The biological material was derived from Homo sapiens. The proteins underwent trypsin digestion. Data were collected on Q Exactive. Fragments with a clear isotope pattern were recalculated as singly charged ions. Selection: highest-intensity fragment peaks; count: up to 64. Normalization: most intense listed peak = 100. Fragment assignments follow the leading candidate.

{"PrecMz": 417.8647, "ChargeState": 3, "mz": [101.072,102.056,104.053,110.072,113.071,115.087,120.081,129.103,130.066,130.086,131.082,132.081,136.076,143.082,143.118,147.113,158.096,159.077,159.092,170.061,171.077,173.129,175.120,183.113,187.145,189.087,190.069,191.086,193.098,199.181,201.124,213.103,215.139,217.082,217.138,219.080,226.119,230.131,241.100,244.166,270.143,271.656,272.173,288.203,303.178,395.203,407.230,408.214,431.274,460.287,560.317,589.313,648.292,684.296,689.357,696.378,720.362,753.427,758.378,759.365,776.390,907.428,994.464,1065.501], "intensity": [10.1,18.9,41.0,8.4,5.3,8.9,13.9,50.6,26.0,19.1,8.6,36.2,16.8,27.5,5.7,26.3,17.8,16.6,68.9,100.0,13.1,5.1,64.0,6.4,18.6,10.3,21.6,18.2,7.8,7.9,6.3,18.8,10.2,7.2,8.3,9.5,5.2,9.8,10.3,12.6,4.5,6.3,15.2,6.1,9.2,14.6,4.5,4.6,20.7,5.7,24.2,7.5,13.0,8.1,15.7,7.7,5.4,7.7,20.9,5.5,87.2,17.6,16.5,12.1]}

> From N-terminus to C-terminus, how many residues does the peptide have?
Length: 10 residues.

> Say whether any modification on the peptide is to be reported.
No modifications to list.

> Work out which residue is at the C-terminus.
K, lysine.

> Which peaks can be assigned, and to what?
101.072 is imm. Q | 102.056 is imm. E | 104.053 is imm. M | 129.103 is y(1)-H2O | 130.086 is y(1)-NH3 | 147.113 is y(1) | 159.092 is imm. W | 230.131 is a(2) | 271.656 is y(4)-H2O 2+ | 431.274 is y(3) | 560.317 is y(4) | 689.357 is y(5) | 758.378 is y(6)-H2O | 759.365 is y(6)-NH3 | 776.390 is y(6) | 907.428 is y(7) | 994.464 is y(8) | 1065.501 is y(9)

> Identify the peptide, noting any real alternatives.
1. WASMSEEQRK [99%]